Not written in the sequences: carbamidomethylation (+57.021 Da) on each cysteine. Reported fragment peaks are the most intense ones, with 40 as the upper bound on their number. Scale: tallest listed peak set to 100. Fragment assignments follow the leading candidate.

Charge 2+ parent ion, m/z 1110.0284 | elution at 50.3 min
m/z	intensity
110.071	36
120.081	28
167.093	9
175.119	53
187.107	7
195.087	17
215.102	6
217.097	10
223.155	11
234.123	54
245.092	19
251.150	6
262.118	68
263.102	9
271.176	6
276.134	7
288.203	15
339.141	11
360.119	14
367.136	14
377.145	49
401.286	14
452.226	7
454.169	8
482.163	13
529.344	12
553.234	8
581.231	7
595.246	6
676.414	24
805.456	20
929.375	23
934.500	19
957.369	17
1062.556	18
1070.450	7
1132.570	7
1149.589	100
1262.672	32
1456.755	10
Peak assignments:
110.07 imm H
120.08 imm F
167.09 internal GH-CO
175.12 y1
187.11 internal DV-CO
195.09 internal GH
215.10 internal DV
223.16 internal HI-CO
234.12 a2
245.09 b2-NH3
251.15 internal HI
262.12 b2
263.10 internal FD
271.18 y2-NH3
276.13 internal FQ
288.20 y2
360.12 b3-NH3
367.14 internal GDGH
377.15 b3
401.29 y3
529.34 y4
676.41 y5
805.46 y6
929.38 a9
934.50 y7
957.37 b9
1062.56 y8
1070.45 b10
1132.57 y9-NH3
1149.59 y9
1262.67 y10
1456.76 y12
Best candidate: NFDVDGDGHISQEEFQIIR
Match probability: 99%
PTMs: none
Molecular formula: C96H143N27O34
Theoretical neutral mass: 2218.0291 Da
Precursor mass error: +5.9 ppm
Protein: RAS guanyl-releasing protein 2 (RASGRP2, Q7LDG7)
Position in protein: 437-455
Taxon: Homo sapiens
Measured neutral mass: 2218.042 Da

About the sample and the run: The biological material was derived from Homo sapiens. The sample: clinical group: histologically normal; time: adult; material: platelets; extract: basic reversed-phase peptide fractionation; method: basic reversed-phase fractionation, LTQ Orbitrap Velos; fraction: 14. The proteins underwent trypsin digestion. Fragmentation method: HCD.